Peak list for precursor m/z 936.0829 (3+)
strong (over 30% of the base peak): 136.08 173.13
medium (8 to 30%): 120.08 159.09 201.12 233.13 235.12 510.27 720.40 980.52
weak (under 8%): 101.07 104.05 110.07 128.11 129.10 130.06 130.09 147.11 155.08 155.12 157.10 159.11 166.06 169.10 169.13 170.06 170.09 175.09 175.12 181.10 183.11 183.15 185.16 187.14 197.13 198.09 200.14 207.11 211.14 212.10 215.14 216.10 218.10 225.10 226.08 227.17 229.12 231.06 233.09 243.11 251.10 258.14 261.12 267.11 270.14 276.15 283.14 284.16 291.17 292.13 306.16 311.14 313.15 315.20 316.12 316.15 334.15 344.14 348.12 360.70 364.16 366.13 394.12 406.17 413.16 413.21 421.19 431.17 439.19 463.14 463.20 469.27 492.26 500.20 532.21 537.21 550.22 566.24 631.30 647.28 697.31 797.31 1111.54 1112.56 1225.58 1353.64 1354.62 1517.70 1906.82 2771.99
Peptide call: SLDDYSFWEFYQNMPYPLPHEK
Estimated confidence: 0.99
PTMs: none | Elemental formula: C133H176N28O38S | Calculated mass: 2805.2421 Da | Mass error: -5.4 ppm | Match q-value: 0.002 | Observed mass: 2805.227 Da | Residues the ladder does not order: S1-L2, Y5-N13, P15-Y16, P17-L18
Peak annotations:
a2	173.13
immonium Y	136.08
y4	510.27
b2	201.12
y6	720.40
immonium F	120.08
y8	980.52
internal PH	235.12
immonium W	159.09
internal PY-CO	233.13
immonium H	110.07
internal PY	261.12
immonium M	104.05
immonium Q	101.07
y1-H2O	129.10
internal PHE	364.16
y1	147.11
internal FWE	463.20
b3	316.15
internal YS	251.10
y2	276.15
internal YQ	292.13
y9	1111.54
y4-H2O	492.26
internal QN	243.11
internal PL	211.14
internal DYS-H2O	348.12
internal FY-CO	283.14
y3	413.21
internal LD	229.12
b4	431.17
internal HE	267.11
y2-H2O	258.14
internal DYS	366.13
y1-NH3	130.09
internal PL-CO	183.15
internal FY	311.14
b4-H2O	413.16
internal FYQ	439.19
internal SFW	421.19
internal YQN	406.17
internal FW	334.15
internal FW-CO	306.16
internal YS-H2O	233.09
internal DD	231.06
internal LDD	344.14
internal DDY	394.12
y3++	207.11
internal YQNM	537.21
y6++	360.70
b2-H2O	183.11
internal SFWE	550.22

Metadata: Protease: trypsin. Which instrument and fragmentation? Q Exactive and HCD.